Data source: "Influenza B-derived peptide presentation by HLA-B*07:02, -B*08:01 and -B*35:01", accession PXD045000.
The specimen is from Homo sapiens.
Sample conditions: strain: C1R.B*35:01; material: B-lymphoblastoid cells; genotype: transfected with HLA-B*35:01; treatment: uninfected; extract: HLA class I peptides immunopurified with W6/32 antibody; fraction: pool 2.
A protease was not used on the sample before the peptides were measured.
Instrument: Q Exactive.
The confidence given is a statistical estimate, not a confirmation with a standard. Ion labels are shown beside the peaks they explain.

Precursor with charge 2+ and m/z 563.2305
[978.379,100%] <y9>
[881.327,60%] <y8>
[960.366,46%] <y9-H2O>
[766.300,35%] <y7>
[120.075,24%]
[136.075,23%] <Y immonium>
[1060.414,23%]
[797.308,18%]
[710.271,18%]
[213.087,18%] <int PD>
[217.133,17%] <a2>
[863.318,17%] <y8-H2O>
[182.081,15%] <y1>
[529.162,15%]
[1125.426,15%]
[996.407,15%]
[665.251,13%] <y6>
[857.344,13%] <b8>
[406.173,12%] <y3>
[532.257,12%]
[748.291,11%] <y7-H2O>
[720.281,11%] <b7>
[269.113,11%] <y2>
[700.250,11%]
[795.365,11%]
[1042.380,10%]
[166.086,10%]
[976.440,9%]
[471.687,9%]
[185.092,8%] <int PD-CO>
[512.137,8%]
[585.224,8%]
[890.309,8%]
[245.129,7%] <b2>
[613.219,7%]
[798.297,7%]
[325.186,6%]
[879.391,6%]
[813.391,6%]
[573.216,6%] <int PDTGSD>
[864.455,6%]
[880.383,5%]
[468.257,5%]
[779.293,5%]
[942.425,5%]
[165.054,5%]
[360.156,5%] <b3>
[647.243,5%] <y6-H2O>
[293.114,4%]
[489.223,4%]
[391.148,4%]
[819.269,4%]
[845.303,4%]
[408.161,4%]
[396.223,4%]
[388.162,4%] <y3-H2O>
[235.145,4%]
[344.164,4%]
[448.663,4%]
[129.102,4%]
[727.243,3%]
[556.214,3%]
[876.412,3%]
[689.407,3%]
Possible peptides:
- FPDTGSDHSY (0.99)
Modified residues: none; Elemental formula: C49H64N12O19; Theoretical neutral mass: 1124.4411 Da; Matched intensity: 56%; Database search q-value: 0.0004; Taxon: Homo sapiens; Measured neutral mass: 1124.446 Da; Residues the ladder does not order: G5-D7